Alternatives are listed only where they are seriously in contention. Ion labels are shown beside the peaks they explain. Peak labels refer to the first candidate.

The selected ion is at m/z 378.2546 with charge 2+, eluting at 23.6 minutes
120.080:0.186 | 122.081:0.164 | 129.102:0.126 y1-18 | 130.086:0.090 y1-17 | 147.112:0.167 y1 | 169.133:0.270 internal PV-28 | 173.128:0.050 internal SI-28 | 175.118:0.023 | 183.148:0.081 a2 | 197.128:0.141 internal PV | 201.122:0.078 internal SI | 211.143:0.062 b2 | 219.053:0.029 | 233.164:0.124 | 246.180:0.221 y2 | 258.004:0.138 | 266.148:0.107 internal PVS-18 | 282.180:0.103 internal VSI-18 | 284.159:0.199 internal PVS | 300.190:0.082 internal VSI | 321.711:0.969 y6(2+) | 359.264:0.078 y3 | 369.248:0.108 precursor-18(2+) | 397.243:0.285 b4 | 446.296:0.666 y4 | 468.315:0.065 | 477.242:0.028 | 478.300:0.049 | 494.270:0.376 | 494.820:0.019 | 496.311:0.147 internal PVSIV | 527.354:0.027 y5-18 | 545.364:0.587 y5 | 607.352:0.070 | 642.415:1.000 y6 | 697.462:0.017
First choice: LPVSIVK, probability 95%
Modified residues: none | Monoisotopic mass: 754.4953 Da | Precursor error: -0.8 ppm | Bonds covered: 6 of 6 | Order not fixed by the main ion series: none

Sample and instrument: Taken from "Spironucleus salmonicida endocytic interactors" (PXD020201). The sample comes from Spironucleus salmonicida. Conditions of this sample: extract: native anti-HA co-immunoprecipitation eluate. enzyme=trypsin. These spectra were measured on Orbitrap Fusion Lumos.